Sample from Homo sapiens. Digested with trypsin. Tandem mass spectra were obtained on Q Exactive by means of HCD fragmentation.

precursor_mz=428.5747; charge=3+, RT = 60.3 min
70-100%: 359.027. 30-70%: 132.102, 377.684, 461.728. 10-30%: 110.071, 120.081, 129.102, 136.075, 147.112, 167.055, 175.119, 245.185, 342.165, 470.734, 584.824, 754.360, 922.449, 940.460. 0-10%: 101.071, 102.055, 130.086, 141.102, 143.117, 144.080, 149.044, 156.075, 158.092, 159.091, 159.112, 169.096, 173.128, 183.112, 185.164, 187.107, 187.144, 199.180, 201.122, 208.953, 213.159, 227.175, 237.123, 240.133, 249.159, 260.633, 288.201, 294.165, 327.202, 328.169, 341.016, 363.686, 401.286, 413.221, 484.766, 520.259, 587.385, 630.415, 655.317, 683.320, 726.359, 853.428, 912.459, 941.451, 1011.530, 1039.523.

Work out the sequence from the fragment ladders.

The neutral mass is 1282.702 Da for the 3+ precursor at m/z 428.5747.

For the b series, read from the N-terminus and start from a proton (1.007):
b2 294.165: +293.158 = maybe H + R; order not shown
b4 520.259: +226.094 = maybe E + P; order not shown
b5 683.320: +163.061 = Y
b6 754.360: +71.040 = A
b7 853.428: +99.068 = V
b8 940.460: +87.032 = S
b9 1039.523: +99.063 = V
Going from the last b ion to the whole peptide (MH+ minus water): 226.18 = maybe L/I + L/I

From these steps alone: (293.158 Da)(226.094 Da)YAVSV(226.18 Da).

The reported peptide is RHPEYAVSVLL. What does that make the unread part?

RH weighs 293.160, for the gap of 293.158.
PE weighs 226.095, for the gap of 226.094.
LL weighs 226.168, for the gap of 226.18.
The peptide's calculated mass is 1282.703 Da.

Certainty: secure
Peak assignments:
* 132.10 = y1
* 245.19 = y2
* 294.17 = b2
* 520.26 = b4
* 260.63 = b4^2
* 683.32 = b5
* 342.17 = b5^2
* 754.36 = b6
* 377.68 = b6^2
* 853.43 = b7
* 940.46 = b8
* 470.73 = b8^2
* 1039.52 = b9
* 227.18 = y2-H2O
* 187.11 = b3-H2O^2
* 922.45 = b8-H2O
* 461.73 = b8-H2O^2
* 912.46 = a8
* 1011.53 = a9
* 185.16 = VL-CO internal
* 213.16 = VL internal
* 102.06 = immonium E
* 110.07 = immonium H
* 136.08 = immonium Y